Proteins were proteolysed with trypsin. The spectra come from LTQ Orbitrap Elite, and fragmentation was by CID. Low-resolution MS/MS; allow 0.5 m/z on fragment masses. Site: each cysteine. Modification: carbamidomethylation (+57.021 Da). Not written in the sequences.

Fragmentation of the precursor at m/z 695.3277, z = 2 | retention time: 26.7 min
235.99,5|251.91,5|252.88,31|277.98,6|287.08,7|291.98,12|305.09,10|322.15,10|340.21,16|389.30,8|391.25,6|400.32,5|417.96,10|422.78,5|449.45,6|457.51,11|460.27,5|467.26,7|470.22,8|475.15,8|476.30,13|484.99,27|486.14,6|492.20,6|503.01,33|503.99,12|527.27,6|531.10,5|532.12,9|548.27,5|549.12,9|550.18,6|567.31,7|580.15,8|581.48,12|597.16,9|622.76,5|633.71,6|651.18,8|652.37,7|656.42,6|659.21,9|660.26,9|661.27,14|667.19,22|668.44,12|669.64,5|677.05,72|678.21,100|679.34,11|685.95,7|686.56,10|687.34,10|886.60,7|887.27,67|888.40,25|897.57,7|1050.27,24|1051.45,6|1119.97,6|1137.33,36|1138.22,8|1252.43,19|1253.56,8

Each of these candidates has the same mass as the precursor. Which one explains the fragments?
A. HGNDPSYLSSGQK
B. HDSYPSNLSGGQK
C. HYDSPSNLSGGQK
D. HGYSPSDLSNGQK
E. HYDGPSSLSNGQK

It is B, HDSYPSNLSGGQK. How many b and y ions does each candidate match? 5 for A, 12 for B, 8 for C, 2 for D and 2 for E.

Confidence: firm
Assigned peaks: 252.88 is b2, 322.15 is b3-H2O, 340.21 is b3, 389.30 is y4, 457.51 is b8++, 475.15 is a4, 476.30 is y5, 484.99 is b4-H2O, 486.14 is b4-H2O isotope, 503.01 is b4, 503.99 is b4 isotope, 659.21 is a6, 887.27 is y9, 888.40 is y9 isotope, 1050.27 is y10, 1051.45 is y10 isotope, 1137.33 is y11, 1138.22 is y11 isotope, 1252.43 is y12, 1253.56 is y12 isotope